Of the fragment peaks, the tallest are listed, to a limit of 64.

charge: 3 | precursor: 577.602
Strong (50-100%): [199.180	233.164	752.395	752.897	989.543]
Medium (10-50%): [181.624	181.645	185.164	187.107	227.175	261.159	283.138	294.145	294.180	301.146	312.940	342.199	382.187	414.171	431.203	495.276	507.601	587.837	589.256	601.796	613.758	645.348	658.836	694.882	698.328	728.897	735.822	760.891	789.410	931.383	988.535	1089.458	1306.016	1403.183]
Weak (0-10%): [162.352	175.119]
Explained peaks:
  294.145 y2
  431.203 y3
  931.383 y8
  1089.458 y10
  613.758 y11++
  735.822 y13++
  261.159 b2
  414.171 y3-NH3
  233.164 a2
  382.187 int. LMH
  495.276 int. LLMH
Likeliest peptide: FLLMHGTGDDNVHFQ - highly likely, 90%
Modifications: none; Formula: C77H111N21O23S; Theoretical neutral mass: 1729.7882 Da; Cleavages seen: 6 of 14; Neutral mass: 1729.784 Da; Cleavage: one end was not made by the enzyme

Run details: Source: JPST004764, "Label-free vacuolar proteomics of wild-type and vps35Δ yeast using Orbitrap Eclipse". Origin (species): Saccharomyces cerevisiae. Conditions of this sample: strain: BY4741; material: isolated vacuoles; genotype: vps35 deletion; time: stationary phase. Digest: trypsin. MS instrument: Orbitrap Eclipse | fragmentation: HCD.